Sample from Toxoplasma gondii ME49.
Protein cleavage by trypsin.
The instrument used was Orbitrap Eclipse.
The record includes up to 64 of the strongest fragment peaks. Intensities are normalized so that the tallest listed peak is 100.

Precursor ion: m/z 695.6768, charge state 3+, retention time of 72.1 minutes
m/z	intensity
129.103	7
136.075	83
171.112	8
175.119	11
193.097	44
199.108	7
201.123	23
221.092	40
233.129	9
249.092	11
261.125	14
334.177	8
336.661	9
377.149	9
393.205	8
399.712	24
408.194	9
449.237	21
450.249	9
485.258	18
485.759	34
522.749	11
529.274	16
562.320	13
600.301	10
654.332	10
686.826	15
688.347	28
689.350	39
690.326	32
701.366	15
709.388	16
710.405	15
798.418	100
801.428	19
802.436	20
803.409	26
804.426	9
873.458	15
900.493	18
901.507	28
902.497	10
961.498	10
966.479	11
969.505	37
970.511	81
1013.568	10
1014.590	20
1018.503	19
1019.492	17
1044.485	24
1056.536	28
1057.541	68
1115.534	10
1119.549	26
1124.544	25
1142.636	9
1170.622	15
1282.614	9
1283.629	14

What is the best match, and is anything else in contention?
REGIM[+15.9949]SLYTGYPTYYVR
Confidence: near certain, 99%

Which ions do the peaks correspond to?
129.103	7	none
136.075	83	imm Y
171.112	8	none
175.119	11	y1
193.097	44	none
199.108	7	none
201.123	23	none
221.092	40	none
233.129	9	none
249.092	11	none
261.125	14	none
334.177	8	none
336.661	9	b6-H2O++
377.149	9	none
393.205	8	b7-H2O++
399.712	24	y6++
408.194	9	none
449.237	21	none
450.249	9	none
485.258	18	none
485.759	34	none
522.749	11	none
529.274	16	none
562.320	13	none
600.301	10	none
654.332	10	none
686.826	15	none
688.347	28	none
689.350	39	y11-H2O++
690.326	32	b6
701.366	15	y5
709.388	16	none
710.405	15	none
798.418	100	y6
801.428	19	none
802.436	20	none
803.409	26	b7
804.426	9	none
873.458	15	none
900.493	18	none
901.507	28	none
902.497	10	none
961.498	10	none
966.479	11	b8
969.505	37	none
970.511	81	none
1013.568	10	none
1014.590	20	none
1018.503	19	y8
1019.492	17	none
1044.485	24	none
1056.536	28	none
1057.541	68	none
1115.534	10	none
1119.549	26	y9
1124.544	25	b10
1142.636	9	none
1170.622	15	none
1282.614	9	y10
1283.629	14	none
Looks chimeric with: GYISPYFITNSK, charge 2, m/z 695.35; its peaks: b2 = 221.092, b3 = 334.177, y4 = 449.237, y5 = 562.320, y6 = 709.388, y8 = 969.505, y9 = 1056.536